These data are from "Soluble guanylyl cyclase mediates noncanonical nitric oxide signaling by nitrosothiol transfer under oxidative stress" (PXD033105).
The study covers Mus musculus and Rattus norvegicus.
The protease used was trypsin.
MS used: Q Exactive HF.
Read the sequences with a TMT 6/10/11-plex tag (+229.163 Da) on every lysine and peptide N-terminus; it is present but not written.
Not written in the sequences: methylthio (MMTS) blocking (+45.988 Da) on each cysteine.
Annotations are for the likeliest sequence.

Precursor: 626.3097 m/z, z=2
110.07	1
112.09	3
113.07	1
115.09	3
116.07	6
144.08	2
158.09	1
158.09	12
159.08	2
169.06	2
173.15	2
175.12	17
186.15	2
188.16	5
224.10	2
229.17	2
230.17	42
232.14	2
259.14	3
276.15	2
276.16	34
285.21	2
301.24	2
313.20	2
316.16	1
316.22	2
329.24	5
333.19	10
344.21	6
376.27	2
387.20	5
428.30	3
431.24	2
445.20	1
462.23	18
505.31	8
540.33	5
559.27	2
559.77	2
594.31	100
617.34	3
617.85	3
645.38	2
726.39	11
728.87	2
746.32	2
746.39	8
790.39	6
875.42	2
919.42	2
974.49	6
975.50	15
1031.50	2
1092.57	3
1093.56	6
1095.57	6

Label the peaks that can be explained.
* 112.09 = Imm-R-17
* 158.09 = y(1)-17
* 175.12 = y(1)
* 230.17 = whole tag
* 259.14 = y(2)-17
* 276.16 = y(2)
* 316.16 = y(3)-17
* 333.19 = y(3)
* 445.20 = y(4)-17
* 462.23 = y(4)
* 540.33 = b(3)-64
* 594.31 = parent-64^2
* 726.39 = b(5)-64
* 790.39 = b(5)
* 875.42 = y(8)
* 919.42 = b(6)

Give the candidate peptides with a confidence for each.
* M(+15.99)LNADEGTR [99%]

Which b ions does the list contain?
b5 and b6.

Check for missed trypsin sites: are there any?
Missed cleavages: none.